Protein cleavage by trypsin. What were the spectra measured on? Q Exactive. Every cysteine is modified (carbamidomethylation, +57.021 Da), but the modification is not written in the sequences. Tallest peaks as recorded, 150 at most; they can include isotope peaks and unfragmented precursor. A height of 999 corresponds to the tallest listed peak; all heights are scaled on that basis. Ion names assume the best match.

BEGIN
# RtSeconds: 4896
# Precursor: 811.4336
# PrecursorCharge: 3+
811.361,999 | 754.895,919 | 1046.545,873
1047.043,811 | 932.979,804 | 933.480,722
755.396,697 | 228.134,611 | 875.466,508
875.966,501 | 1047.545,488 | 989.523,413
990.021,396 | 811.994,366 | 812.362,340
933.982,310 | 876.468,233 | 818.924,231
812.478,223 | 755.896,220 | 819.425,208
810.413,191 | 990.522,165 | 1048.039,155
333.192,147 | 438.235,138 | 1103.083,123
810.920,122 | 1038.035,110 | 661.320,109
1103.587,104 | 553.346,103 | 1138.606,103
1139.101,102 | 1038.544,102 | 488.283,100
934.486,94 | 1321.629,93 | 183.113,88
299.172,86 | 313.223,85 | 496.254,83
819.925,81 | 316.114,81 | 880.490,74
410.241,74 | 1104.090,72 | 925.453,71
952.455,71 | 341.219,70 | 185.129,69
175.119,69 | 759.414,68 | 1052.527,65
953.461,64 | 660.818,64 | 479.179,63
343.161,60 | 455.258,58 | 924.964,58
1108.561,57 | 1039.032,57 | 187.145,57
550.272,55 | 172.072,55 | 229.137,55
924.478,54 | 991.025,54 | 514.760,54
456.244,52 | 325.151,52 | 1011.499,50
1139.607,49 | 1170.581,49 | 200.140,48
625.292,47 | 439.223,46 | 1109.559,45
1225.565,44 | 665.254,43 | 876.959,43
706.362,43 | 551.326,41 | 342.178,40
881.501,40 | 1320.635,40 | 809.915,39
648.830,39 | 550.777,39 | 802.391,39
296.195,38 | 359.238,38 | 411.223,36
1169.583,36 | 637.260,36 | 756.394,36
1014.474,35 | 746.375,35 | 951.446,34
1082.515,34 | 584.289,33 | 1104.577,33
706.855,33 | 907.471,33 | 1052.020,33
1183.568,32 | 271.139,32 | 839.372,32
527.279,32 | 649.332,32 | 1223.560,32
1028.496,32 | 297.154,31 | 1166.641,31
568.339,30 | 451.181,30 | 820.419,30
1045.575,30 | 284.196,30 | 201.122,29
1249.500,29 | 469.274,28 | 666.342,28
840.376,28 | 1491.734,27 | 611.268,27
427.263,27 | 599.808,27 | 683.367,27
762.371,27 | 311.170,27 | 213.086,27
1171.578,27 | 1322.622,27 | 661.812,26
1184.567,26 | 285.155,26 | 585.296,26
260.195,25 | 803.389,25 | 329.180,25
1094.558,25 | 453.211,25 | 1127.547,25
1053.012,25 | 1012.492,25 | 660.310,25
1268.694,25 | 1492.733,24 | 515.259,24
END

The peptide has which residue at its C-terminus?
That is arginine (R).

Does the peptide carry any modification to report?
No, none to report.

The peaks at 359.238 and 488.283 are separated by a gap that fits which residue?
They sit 129.045 apart, and that matches glutamate (E) (residue mass 129.043).

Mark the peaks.
mz,ion
175.119,y1 +R
359.238,y3 +LA
488.283,y4 +E
759.414,y6 +RD
514.760,y9++ +PGD
550.272,y10++ +A
599.808,y11++ +V
706.362,y13++ +NV
754.895,y14++ +P
818.924,y15++ +Q
875.466,y16++ +L
932.979,y17++ +D
989.523,y18++ +L
1046.545,y19++ +N
1103.083,y20++ +I
1138.606,y21++ +A
228.134,b3 +GVA
341.219,b4 +I
455.258,b5 +N
568.339,b6 +L
683.367,b7 +D
1082.515,y10-NH3
746.375,y14-NH3++
1038.035,y19-NH3++
438.235,b5-NH3
551.326,b6-NH3
666.342,b7-NH3
200.140,a3
313.223,a4
427.263,a5
185.129,int AI
284.196,int VAI
299.172,int AIN
311.170,int PNV
343.161,int NLD
410.241,int PNVV
456.244,int INLD
229.137,b3 isotope
515.259,y9++ isotope
550.777,y10++ isotope
755.396,y14++ isotope
755.896,y14++ 2nd isotope
756.394,y14++ 3rd isotope
819.425,y15++ isotope
819.925,y15++ 2nd isotope
875.966,y16++ isotope
876.468,y16++ 2nd isotope
933.480,y17++ isotope
933.982,y17++ 2nd isotope
934.486,y17++ 3rd isotope
990.021,y18++ isotope
990.522,y18++ 2nd isotope
991.025,y18++ 3rd isotope
1038.544,y19-NH3++ isotope
1047.043,y19++ isotope
1047.545,y19++ 2nd isotope
1048.039,y19++ 3rd isotope
1103.587,y20++ isotope
1104.090,y20++ 2nd isotope
1139.101,y21++ isotope
1139.607,y21++ 2nd isotope

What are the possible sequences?
GVAINLDLQPNVVAPGDRDELAR
Probability correct: 99%

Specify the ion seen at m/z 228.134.
The m/z 228.134 peak is b3, meaning the first 3 residues (GVA), charge 1+.